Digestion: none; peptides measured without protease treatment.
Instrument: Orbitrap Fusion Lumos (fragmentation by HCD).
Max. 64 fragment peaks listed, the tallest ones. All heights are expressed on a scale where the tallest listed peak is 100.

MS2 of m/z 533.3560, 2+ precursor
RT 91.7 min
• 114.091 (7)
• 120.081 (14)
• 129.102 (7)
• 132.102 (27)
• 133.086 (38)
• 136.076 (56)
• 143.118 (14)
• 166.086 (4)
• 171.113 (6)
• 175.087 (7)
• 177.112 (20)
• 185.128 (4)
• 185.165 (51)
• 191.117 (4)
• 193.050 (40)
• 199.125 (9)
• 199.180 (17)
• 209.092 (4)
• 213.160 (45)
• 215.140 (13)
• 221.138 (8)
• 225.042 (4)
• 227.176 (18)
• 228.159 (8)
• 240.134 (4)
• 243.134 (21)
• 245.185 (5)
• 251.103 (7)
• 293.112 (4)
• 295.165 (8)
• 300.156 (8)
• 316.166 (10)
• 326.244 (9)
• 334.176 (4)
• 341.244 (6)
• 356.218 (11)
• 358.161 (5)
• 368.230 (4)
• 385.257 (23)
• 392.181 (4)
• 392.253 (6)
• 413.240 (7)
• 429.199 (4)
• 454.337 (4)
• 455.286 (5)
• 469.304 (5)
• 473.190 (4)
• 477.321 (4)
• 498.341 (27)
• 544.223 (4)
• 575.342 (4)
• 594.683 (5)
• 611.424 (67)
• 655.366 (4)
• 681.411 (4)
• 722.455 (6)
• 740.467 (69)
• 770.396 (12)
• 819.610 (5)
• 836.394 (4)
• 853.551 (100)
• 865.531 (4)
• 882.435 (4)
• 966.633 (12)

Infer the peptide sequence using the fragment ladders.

The neutral mass of the precursor (m/z 533.3560, 2+) is 1064.697 Da.

y-ion series, C-terminus onward, starting at 19.018 (water plus a proton):
y1 132.102: +113.084 = L/I
y3 385.257: +253.155 = a gap that may be P + R (this step gives no order)
y4 498.341: +113.084 = L/I
y5 611.424: +113.083 = L/I
y6 740.467: +129.043 = E
y7 853.551: +113.084 = L/I
y8 966.633: +113.082 = L/I
From the last y ion to the whole peptide (MH+): 99.07 = V

The b ladder begins at 1.007 (a proton) and is read from the N-terminus:
b2 213.160: +212.153 = a gap that may be L/I + V (this step gives no order)
b3 326.244: +113.084 = L/I
b4 455.286: +129.042 = E

These singly charged ions give only part of the sequence: VLLELL<gap 253.155>L. L stands for leucine or isoleucine, which have the same mass.

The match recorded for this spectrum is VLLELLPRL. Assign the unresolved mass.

Gap 253.155 -> PR (253.154)
Total: 1064.696 Da calculated, 1064.697 Da from the precursor.

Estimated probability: 99%
Peak identities: 114.091: y1-H2O, 132.102: y1, 185.165: a2, 199.180: internal-LL-CO, 213.160: b2, 215.140: internal-LE-CO, 227.176: internal-LL, 243.134: internal-LE, 326.244: b3, 356.218: internal-LLE, 368.230: y3-NH3, 385.257: y3, 455.286: b4, 469.304: internal-LLEL, 498.341: y4, 611.424: y5, 722.455: y6-H2O, 740.467: y6, 853.551: y7, 966.633: y8